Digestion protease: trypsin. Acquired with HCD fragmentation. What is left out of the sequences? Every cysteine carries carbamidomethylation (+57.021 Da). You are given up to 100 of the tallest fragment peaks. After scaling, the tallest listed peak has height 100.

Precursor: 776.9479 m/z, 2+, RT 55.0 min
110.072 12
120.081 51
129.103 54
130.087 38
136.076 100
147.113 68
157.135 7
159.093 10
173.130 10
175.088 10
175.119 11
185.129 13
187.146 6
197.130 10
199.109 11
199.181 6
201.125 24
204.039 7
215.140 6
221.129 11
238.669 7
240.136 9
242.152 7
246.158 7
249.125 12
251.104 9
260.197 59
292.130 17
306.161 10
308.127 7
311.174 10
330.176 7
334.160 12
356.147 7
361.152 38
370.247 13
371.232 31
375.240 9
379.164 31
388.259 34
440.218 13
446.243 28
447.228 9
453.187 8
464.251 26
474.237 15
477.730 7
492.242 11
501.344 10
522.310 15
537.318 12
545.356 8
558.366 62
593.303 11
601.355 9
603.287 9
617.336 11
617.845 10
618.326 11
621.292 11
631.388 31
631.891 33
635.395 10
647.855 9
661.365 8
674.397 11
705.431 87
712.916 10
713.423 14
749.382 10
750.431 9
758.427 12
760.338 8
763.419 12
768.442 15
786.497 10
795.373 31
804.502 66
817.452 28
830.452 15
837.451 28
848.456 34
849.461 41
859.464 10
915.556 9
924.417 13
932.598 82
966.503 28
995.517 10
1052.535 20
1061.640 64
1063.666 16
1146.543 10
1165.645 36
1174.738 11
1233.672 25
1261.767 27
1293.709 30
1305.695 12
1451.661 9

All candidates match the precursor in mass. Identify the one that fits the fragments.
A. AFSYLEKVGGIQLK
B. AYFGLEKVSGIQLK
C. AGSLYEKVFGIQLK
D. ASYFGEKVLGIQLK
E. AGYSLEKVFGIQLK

(E)
For the b and y ions, the match counts are 9 for A, 9 for B, 18 for C, 9 for D and 23 for E.

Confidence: very high, 99%
Fragment annotation: {"147.113": "y(1) +K", "260.197": "y(2) +L", "388.259": "y(3) +Q", "501.344": "y(4) +I", "558.366": "y(5) +G", "705.431": "y(6) +F", "804.502": "y(7) +V", "932.598": "y(8) +K", "1061.640": "y(9) +E", "1174.738": "y(10) +L", "1261.767": "y(11) +S", "631.388": "y(11) 2+", "712.916": "y(12) 2+ +Y", "292.130": "b(3) +AGY", "379.164": "b(4) +S", "492.242": "b(5) +L", "621.292": "b(6) +E", "749.382": "b(7) +K", "848.456": "b(8) +V", "995.517": "b(9) +F", "1052.535": "b(10) +G", "1165.645": "b(11) +I", "1293.709": "b(12) +Q", "129.103": "y(1)-H2O", "130.087": "y(1)-NH3", "370.247": "y(3)-H2O", "371.232": "y(3)-NH3", "915.556": "y(8)-NH3", "522.310": "y(9)-H2O 2+", "361.152": "b(4)-H2O", "474.237": "b(5)-H2O", "603.287": "b(6)-H2O", "830.452": "b(8)-H2O", "464.251": "a(5)", "768.442": "precursor-NH3 2+", "173.130": "int(SL-CO)", "201.125": "int(SL)", "242.152": "int(IQ)", "251.104": "int(YS)", "308.127": "int(GYS)", "375.240": "int(KVF)", "446.243": "int(FGIQ)", "120.081": "immonium F", "136.076": "immonium Y", "631.891": "y(11) 2+ isotope", "713.423": "y(12) 2+ isotope"}